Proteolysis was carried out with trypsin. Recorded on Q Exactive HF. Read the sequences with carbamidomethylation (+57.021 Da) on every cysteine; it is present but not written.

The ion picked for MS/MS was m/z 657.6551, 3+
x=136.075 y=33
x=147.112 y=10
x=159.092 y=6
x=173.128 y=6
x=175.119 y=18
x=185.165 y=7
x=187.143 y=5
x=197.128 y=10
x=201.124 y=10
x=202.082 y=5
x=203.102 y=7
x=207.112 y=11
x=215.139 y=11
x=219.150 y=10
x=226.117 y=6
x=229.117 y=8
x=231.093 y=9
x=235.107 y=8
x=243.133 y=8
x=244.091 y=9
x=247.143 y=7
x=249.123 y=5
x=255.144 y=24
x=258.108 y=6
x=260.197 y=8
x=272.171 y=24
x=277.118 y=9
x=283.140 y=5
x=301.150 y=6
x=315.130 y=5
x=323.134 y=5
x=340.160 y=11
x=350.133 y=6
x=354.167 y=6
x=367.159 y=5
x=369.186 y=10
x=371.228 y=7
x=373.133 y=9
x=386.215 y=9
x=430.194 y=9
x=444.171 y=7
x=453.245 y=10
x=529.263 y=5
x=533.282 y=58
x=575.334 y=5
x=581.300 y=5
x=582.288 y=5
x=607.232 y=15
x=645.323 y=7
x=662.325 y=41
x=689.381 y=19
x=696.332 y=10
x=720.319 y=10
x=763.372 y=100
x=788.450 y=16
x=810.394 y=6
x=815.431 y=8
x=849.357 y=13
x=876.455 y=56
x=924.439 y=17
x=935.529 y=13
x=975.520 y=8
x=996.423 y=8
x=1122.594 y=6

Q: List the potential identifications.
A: {"YADQEIEFVITEFNPR": "near certain"}

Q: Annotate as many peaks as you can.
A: 175.12 (y1), 272.17 (y2), 386.22 (y3), 533.28 (y4), 662.33 (y5), 763.37 (y6), 876.46 (y7), 975.52 (y8), 1122.59 (y9), 235.11 (b2), 350.13 (b3), 607.23 (b5), 720.32 (b6), 849.36 (b7), 996.42 (b8), 255.14 (y2-NH3), 369.19 (y3-NH3), 207.11 (a2), 187.14 (IT-CO internal), 197.13 (IT-H2O internal), 215.14 (IT internal), 219.15 (FV-CO internal), 243.13 (EI internal), 244.09 (DQ internal), 247.14 (FV internal), 249.12 (EF-CO internal), 258.11 (QE internal), 277.12 (EF internal), 315.13 (ADQ internal), 373.13 (DQE internal), 444.17 (ADQE internal), 136.08 (imm. Y)
Probable second peptide in the scan: NPQLQDLDIFVNSVEIK/3 at m/z 658.02, with 147.11 (y1), 260.20 (y2), 340.16 (b3), 453.25 (b4), 581.30 (b5), 689.38 (y6), 696.33 (b6), 788.45 (y7), 924.44 (b8)